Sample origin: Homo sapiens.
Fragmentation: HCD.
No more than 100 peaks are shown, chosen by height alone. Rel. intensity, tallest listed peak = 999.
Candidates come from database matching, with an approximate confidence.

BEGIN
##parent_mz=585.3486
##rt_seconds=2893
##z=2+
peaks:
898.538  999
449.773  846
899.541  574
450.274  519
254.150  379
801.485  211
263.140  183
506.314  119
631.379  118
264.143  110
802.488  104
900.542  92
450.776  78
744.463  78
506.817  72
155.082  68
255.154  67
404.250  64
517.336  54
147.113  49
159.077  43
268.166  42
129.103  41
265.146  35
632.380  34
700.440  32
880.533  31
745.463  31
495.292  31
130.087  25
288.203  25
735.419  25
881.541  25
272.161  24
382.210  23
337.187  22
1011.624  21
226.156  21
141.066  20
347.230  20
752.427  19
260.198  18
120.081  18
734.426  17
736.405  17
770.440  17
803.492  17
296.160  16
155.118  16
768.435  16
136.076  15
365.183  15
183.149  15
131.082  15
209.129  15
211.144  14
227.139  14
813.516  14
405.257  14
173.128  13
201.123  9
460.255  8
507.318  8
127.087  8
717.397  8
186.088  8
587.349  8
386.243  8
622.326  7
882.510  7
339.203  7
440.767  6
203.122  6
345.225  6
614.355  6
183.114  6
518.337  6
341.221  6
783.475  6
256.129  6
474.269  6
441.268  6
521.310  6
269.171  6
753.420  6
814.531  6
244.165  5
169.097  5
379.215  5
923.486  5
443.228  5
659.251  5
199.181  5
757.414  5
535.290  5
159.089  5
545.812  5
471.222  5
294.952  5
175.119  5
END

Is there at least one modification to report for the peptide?
No.

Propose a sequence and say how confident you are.
ASLPGLNLGSLK
Match probability: 99%

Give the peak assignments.
127.087 [internal-PG-CO], 129.103 [y1-H2O], 130.087 [y1-NH3], 131.082 [a2], 141.066 [b2-H2O], 147.113 [y1], 155.082 [internal-PG], 159.077 [b2], 173.128 [internal-SL-CO], 183.114 [internal-SL-H2O], 183.149 [internal-LP-CO], 201.123 [internal-SL], 211.144 [internal-LP], 244.165 [a3], 254.150 [b3-H2O], 255.154 [b3-H2O isotope], 260.198 [y2], 268.166 [internal-LPG], 269.171 [internal-LPG isotope], 272.161 [b3], 341.221 [internal-LNL], 347.230 [y3], 382.210 [internal-PGLN], 386.243 [y4-H2O], 404.250 [y4], 405.257 [y4 isotope], 440.767 [y9-H2O++], 441.268 [y9-H2O++ isotope], 449.773 [y9++], 450.274 [y9++ isotope], 450.776 [y9++ 2nd isotope], 495.292 [internal-PGLNL], 506.314 [y10++], 506.817 [y10++ isotope], 507.318 [y10++ 2nd isotope], 517.336 [y5], 518.337 [y5 isotope], 521.310 [b6-H2O], 614.355 [y6-NH3], 631.379 [y6], 632.380 [y6 isotope], 744.463 [y7], 745.463 [y7 isotope], 783.475 [y8-H2O], 801.485 [y8], 802.488 [y8 isotope], 803.492 [y8 2nd isotope], 880.533 [y9-H2O], 881.541 [y9-H2O isotope], 898.538 [y9], 899.541 [y9 isotope], 900.542 [y9 2nd isotope], 1011.624 [y10]